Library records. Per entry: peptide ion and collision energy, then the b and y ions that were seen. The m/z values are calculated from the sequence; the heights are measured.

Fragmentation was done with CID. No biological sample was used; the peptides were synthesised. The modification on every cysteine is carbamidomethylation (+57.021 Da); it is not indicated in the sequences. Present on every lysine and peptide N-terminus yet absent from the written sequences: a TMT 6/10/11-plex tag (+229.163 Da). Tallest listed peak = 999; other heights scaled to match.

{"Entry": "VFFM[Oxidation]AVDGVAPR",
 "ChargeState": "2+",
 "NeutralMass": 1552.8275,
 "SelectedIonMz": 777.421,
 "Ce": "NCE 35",
 "ions": [[272.172, 30, "y2"], [329.239, 140, "b1"], [343.209, 50, "y3"], [476.307, 80, "b2"], [499.299, 999, "y5"], [614.326, 60, "y6"], [623.375, 100, "b3"], [713.394, 50, "y7"], [770.411, 40, "b4"], [784.431, 40, "y8"], [841.448, 30, "b5"], [931.467, 40, "y9"], [940.516, 50, "b6"], [1055.543, 539, "b7"], [1078.535, 70, "y10"], [1112.565, 10, "b8"], [1211.633, 50, "b9"], [1225.603, 120, "y11"], [1282.670, 50, "b10"], [1379.723, 20, "b11"]]}

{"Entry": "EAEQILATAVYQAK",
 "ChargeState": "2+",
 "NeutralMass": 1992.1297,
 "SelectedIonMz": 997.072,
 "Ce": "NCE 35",
 "ions": [[359.213, 210, "b1"], [376.276, 400, "y1"], [430.250, 80, "b2"], [447.313, 240, "y2"], [505.298, 30, "y7++"], [540.816, 20, "y8++"], [559.292, 420, "b3"], [575.371, 290, "y3"], [597.358, 20, "y9++"], [653.900, 30, "y10++"], [687.351, 919, "b4"], [717.930, 20, "y11++"], [738.435, 629, "y4"], [782.451, 20, "y12++"], [800.435, 999, "b5"], [817.969, 60, "y13++"], [837.503, 519, "y5"], [908.540, 699, "y6"], [913.519, 919, "b6"], [984.556, 410, "b7"], [1009.588, 539, "y7"], [1080.625, 919, "y8"], [1085.604, 370, "b8"], [1156.641, 190, "b9"], [1193.709, 829, "y9"], [1255.710, 430, "b10"], [1306.793, 250, "y10"], [1418.773, 190, "b11"], [1434.852, 290, "y11"], [1546.831, 80, "b12"], [1563.894, 80, "y12"], [1617.869, 170, "b13"], [1634.932, 190, "y13"]]}

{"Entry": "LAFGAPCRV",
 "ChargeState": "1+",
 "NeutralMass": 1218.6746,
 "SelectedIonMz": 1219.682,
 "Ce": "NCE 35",
 "ions": [[343.254, 30, "b1"], [414.291, 180, "b2"], [531.271, 80, "y4"], [561.360, 260, "b3"], [602.308, 40, "y5"], [618.381, 480, "b4"], [659.329, 70, "y6"], [689.418, 999, "b5"], [786.471, 30, "b6"], [806.398, 70, "y7"], [877.435, 70, "y8"], [946.502, 110, "b7"], [1102.603, 509, "b8"]]}